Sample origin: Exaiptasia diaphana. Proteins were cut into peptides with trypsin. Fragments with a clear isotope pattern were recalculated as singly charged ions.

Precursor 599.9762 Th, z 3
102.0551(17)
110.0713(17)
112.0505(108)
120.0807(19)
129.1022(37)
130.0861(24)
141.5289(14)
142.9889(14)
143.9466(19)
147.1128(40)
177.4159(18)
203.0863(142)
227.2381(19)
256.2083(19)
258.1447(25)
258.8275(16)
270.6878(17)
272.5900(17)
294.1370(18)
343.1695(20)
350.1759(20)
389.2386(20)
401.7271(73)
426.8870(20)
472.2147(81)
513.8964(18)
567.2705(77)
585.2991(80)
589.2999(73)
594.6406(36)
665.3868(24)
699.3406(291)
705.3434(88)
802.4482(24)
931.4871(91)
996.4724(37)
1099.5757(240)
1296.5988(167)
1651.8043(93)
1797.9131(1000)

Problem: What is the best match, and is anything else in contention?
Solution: RADELNPAEHYILEK
Chance of being right: 99%

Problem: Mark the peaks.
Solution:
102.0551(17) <imm. E>
110.0713(17) <imm. H>
112.0505(108) <unassigned>
120.0807(19) <unassigned>
129.1022(37) <y1-H2O>
130.0861(24) <y1-NH3>
141.5289(14) <unassigned>
142.9889(14) <unassigned>
143.9466(19) <unassigned>
147.1128(40) <y1>
177.4159(18) <unassigned>
203.0863(142) <unassigned>
227.2381(19) <unassigned>
256.2083(19) <unassigned>
258.1447(25) <y2-H2O>
258.8275(16) <unassigned>
270.6878(17) <unassigned>
272.5900(17) <unassigned>
294.1370(18) <unassigned>
343.1695(20) <b3>
350.1759(20) <b6²⁺>
389.2386(20) <y3>
401.7271(73) <y6²⁺>
426.8870(20) <unassigned>
472.2147(81) <b4>
513.8964(18) <unassigned>
567.2705(77) <b10²⁺>
585.2991(80) <b5>
589.2999(73) <unassigned>
594.6406(36) <unassigned>
665.3868(24) <y5>
699.3406(291) <b6>
705.3434(88) <b12²⁺>
802.4482(24) <y6>
931.4871(91) <y7>
996.4724(37) <b9>
1099.5757(240) <y9>
1296.5988(167) <b11>
1651.8043(93) <b14>
1797.9131(1000) <precursor>

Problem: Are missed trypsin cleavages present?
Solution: Number missed: 1, directly after R1.